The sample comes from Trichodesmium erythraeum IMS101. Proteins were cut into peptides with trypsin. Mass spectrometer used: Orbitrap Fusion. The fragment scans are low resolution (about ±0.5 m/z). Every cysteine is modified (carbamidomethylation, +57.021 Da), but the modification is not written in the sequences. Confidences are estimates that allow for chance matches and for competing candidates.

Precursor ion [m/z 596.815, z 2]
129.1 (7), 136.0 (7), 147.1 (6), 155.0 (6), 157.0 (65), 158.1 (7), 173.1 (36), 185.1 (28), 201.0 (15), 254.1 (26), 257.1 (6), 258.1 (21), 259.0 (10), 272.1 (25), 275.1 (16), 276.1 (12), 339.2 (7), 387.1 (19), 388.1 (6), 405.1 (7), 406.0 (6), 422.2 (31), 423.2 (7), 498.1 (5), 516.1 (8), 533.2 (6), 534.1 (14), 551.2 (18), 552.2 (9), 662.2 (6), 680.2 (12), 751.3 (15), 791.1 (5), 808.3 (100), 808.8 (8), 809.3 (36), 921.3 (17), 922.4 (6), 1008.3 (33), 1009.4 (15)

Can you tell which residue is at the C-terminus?
K (lysine).

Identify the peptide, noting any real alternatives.
ALSIGAEEFQK
Confidence in the match: 99%
Also possible: none found

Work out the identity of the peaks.
129.1 y1-H2O; 147.1 y1; 157.0 a2; 185.1 b2; 254.1 b3-H2O; 257.1 y2-H2O; 258.1 y2-NH3; 272.1 b3; 275.1 y2; 405.1 y3-NH3; 422.2 y3; 423.2 y3 M+1; 533.2 y4-H2O; 534.1 y4-NH3; 551.2 y4; 662.2 y5-H2O; 680.2 y5; 751.3 y6; 808.3 y7; 921.3 y8; 922.4 y8 M+1; 1008.3 y9; 1009.4 y9 M+1

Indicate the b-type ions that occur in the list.
b2 and b3.

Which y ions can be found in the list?
y1, y2, y3, y4, y5, y6, y7, y8 and y9.

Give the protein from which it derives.
Zinc metalloprotease (Tery_3268, Q10ZE4), residues 230 to 240.

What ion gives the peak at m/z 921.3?
The peak at m/z 921.3 belongs to y8, i.e. the last 8 residues (IGAEEFQK), charge 1+.